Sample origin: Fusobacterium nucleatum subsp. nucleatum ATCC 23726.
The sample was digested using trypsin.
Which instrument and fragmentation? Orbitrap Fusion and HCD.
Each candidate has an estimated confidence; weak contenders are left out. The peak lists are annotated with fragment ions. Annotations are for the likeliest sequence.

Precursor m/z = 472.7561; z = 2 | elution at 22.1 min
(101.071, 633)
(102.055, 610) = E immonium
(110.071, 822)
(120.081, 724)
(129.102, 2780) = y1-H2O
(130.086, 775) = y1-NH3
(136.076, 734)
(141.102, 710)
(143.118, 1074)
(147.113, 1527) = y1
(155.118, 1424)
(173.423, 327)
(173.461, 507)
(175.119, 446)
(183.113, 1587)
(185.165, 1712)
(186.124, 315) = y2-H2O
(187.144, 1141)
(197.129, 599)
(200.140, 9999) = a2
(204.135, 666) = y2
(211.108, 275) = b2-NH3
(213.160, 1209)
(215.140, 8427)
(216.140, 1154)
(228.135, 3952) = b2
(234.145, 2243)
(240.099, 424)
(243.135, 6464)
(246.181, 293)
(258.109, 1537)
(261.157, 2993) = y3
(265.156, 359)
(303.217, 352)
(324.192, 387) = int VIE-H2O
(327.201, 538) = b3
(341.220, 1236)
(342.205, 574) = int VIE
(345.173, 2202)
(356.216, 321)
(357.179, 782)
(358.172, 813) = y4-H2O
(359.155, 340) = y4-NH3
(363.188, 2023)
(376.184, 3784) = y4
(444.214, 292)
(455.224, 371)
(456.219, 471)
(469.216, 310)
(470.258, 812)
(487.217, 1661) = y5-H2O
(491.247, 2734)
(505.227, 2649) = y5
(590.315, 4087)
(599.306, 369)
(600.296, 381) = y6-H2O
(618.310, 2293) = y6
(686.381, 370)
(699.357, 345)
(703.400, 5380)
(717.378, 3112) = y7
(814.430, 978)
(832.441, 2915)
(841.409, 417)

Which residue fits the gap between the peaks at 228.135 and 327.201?
They sit 99.066 apart, and that matches valine (V) (residue mass 99.068).

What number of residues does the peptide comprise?
It contains 9 residues.

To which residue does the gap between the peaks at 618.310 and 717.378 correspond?
With a residue mass of 99.068, valine (V) matches the gap of 99.068.

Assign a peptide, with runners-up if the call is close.
1) NIVIEN(+0.98)GGK [very strong, 99%]

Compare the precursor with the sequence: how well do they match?
By calculation the m/z is 472.7560, which means an error of +0.2 ppm.

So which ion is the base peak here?
m/z 200.140 = a2; the first 2 residues (NI), charge 1+, minus CO.